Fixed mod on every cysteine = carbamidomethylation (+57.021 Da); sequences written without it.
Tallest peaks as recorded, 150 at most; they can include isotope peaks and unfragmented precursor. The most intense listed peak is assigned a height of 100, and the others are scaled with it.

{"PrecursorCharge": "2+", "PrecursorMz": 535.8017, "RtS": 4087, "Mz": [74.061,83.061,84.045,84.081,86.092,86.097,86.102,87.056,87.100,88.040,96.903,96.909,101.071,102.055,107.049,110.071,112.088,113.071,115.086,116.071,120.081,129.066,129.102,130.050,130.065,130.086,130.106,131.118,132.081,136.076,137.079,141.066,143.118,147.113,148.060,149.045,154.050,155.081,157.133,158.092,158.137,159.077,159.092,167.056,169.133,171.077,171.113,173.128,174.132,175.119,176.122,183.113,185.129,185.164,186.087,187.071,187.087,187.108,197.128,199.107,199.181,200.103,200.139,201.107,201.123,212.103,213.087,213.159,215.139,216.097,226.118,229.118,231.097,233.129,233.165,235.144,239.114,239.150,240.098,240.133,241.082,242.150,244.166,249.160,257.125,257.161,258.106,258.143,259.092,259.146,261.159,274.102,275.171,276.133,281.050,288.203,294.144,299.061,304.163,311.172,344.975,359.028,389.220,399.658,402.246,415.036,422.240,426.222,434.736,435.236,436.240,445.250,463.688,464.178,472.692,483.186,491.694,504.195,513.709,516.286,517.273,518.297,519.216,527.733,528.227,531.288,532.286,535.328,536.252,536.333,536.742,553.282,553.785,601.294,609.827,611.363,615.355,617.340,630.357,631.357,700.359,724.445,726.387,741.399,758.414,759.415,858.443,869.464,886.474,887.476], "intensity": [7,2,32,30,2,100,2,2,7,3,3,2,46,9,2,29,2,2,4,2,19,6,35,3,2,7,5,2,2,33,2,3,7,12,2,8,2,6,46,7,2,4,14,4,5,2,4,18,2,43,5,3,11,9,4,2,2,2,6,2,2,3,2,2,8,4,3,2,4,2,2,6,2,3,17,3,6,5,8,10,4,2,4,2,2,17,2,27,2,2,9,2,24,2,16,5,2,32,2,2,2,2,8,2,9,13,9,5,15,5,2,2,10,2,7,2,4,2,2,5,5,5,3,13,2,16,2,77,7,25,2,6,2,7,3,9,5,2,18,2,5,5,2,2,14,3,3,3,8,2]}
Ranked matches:
#1 AIQQVENIR, 99%
Modified residues: none; Share of listed intensity explained: 33%; Bond coverage: 7 of 8; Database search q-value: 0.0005; Order taken from the database: A1-I2
Peak labels:
84.045: Imm-E-H2O
86.097: Imm-L/I
87.056: Imm-N
87.100: Imm-L/I isotope
101.071: Imm-Q
102.055: Imm-E
112.088: Imm-R-NH3
157.133: a2+
158.092: y1-NH3+
158.137: a2+ isotope
175.119: y1+
176.122: y1+ isotope
185.129: b2+
288.203: y2+
402.246: y3+
434.736: y7-H2O++
435.236: y7-H2O++ isotope
531.288: y4+
630.357: y5+
631.357: y5+ isotope
758.414: y6+
759.415: y6+ isotope
886.474: y7+
887.476: y7+ isotope

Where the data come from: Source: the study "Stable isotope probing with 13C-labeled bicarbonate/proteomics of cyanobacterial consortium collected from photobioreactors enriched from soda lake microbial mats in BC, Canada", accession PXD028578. Sample details: organism: cyanobacterial consortium (Candidatus Phormidium alkaliphilum with heterotrophic bacteria); material: cell pellet; treatment: 13C-bicarbonate (2% 13C); setting: stirred photobioreactor, 16:8 h light:dark. Cleavage enzyme: trypsin. Mass spectrometer: Q Exactive. Fragmentation method: HCD.